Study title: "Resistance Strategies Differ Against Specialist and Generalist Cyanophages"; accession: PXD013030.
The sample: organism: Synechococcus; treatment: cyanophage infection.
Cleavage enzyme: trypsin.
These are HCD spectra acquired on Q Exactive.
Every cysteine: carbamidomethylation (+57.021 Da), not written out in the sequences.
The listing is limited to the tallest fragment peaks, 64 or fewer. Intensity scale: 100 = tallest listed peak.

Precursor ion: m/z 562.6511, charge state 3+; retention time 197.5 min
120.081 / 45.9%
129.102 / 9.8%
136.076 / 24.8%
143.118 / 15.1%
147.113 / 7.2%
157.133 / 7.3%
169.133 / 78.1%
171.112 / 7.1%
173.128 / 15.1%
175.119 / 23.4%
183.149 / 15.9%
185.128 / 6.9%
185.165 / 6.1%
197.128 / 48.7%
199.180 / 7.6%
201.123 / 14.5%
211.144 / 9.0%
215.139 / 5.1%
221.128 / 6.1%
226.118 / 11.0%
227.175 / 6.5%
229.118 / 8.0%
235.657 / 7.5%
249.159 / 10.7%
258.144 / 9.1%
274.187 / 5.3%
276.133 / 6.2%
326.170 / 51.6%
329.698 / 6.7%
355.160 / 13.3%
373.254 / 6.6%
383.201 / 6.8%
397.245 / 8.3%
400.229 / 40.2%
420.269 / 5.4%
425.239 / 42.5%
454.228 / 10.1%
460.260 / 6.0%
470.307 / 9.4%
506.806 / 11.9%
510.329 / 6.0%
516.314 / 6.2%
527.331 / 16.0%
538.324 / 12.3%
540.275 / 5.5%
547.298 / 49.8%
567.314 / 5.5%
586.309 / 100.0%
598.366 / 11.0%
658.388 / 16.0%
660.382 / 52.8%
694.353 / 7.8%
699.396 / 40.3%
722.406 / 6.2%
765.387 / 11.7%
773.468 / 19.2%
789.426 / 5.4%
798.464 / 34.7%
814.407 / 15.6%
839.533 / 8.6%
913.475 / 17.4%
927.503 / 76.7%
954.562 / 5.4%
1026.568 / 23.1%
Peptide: LAFQPGAEVILFPQR
How sure: 99%
Mods: none; Formula: C80H124N20O20; Calculated monoisotopic mass: 1684.9301 Da; Neutral mass: 1684.931 Da; Order not fixed by the main ion series: L1-A2, F3-Q4, P5-E8, P13-Q14
Ions assigned:
120.081 / 45.9% (Imm-F)
129.102 / 9.8% (?)
136.076 / 24.8% (?)
143.118 / 15.1% (?)
147.113 / 7.2% (?)
157.133 / 7.3% (a2)
169.133 / 78.1% (?)
171.112 / 7.1% (?)
173.128 / 15.1% (?)
175.119 / 23.4% (y1)
183.149 / 15.9% (?)
185.128 / 6.9% (b2)
185.165 / 6.1% (?)
197.128 / 48.7% (?)
199.180 / 7.6% (?)
201.123 / 14.5% (?)
211.144 / 9.0% (?)
215.139 / 5.1% (?)
221.128 / 6.1% (?)
226.118 / 11.0% (internal-PGA)
227.175 / 6.5% (?)
229.118 / 8.0% (?)
235.657 / 7.5% (?)
249.159 / 10.7% (?)
258.144 / 9.1% (?)
274.187 / 5.3% (?)
276.133 / 6.2% (?)
326.170 / 51.6% (?)
329.698 / 6.7% (?)
355.160 / 13.3% (internal-PGAE)
373.254 / 6.6% (?)
383.201 / 6.8% (y3-NH3)
397.245 / 8.3% (?)
400.229 / 40.2% (y3)
420.269 / 5.4% (?)
425.239 / 42.5% (?)
454.228 / 10.1% (internal-PGAEV)
460.260 / 6.0% (b4)
470.307 / 9.4% (?)
506.806 / 11.9% (?)
510.329 / 6.0% (?)
516.314 / 6.2% (?)
527.331 / 16.0% (?)
538.324 / 12.3% (?)
540.275 / 5.5% (b5-NH3)
547.298 / 49.8% (y4)
567.314 / 5.5% (internal-PGAEVI)
586.309 / 100.0% (?)
598.366 / 11.0% (?)
658.388 / 16.0% (?)
660.382 / 52.8% (y5)
694.353 / 7.8% (?)
699.396 / 40.3% (?)
722.406 / 6.2% (?)
765.387 / 11.7% (?)
773.468 / 19.2% (y6)
789.426 / 5.4% (?)
798.464 / 34.7% (?)
814.407 / 15.6% (b8)
839.533 / 8.6% (?)
913.475 / 17.4% (b9)
927.503 / 76.7% (?)
954.562 / 5.4% (?)
1026.568 / 23.1% (b10)